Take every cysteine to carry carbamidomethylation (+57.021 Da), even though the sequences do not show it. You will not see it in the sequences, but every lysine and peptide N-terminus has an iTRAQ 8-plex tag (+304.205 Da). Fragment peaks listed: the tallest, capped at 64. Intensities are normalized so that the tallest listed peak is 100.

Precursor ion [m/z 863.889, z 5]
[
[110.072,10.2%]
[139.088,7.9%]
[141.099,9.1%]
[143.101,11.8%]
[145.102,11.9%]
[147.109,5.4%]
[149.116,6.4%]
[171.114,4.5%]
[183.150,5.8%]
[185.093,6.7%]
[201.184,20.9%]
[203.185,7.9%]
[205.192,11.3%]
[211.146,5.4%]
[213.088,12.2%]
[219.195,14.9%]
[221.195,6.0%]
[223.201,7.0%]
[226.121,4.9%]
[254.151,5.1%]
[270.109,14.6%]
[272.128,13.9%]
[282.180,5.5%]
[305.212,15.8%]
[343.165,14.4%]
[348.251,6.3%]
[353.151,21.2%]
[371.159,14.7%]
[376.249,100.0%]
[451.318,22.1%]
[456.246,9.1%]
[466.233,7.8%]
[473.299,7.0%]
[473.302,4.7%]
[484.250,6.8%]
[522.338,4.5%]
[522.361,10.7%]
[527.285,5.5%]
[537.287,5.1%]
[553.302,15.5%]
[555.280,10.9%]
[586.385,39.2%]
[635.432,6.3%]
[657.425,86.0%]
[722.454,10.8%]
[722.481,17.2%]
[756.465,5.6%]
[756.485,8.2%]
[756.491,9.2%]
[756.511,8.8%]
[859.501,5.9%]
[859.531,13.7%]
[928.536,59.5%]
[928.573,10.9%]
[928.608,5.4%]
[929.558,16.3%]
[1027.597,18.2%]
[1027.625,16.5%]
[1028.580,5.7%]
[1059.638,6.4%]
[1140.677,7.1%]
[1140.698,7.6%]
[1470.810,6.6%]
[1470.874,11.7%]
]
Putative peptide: APIAVGDVIPDGTLAFLDNDNKPQSVSIHSLAK
Probability: 90%
Could also be: n/a
Formula: C172[13C]21H316N49[15N]3O58
Theoretical neutral mass: 4314.3992 Da
Share of listed intensity explained: 59%
Bond coverage: 15 of 32
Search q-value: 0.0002
Precursor neutral mass: 4314.409 Da
Residues whose order the peaks leave open: G6-D7, P10-K22, P23-V26, S27-I28
What each peak is: 451.318 is y1; 522.361 is y2; 635.432 is y3; 722.481 is y4; 859.531 is y5; 1059.638 is y7; 1470.874 is y11; 376.249 is b1; 473.302 is b2; 586.385 is b3; 657.425 is b4; 756.491 is b5; 928.536 is b7; 1027.597 is b8; 1140.698 is b9; 348.251 is a1; 171.114 is internal AV; 185.093 is internal PD-28; 213.088 is internal PD; 226.121 is internal PQ; 270.109 is internal PDG; 282.180 is internal PIA; 371.159 is internal PDGT; 555.280 is internal PDGTLA; 110.072 is immonium H; 305.212 is whole tag

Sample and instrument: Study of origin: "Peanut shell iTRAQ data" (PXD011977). This one is from Arachis hypogaea. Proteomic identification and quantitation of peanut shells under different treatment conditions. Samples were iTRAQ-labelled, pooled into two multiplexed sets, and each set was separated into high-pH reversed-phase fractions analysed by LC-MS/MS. Conditions of this sample: run type: fraction series; material: shell; extract: high-pH reversed-phase peptide fraction; itraq channels: mixed treatment conditions. Peptides were generated by digestion with trypsin. Instrument used: TripleTOF 5600.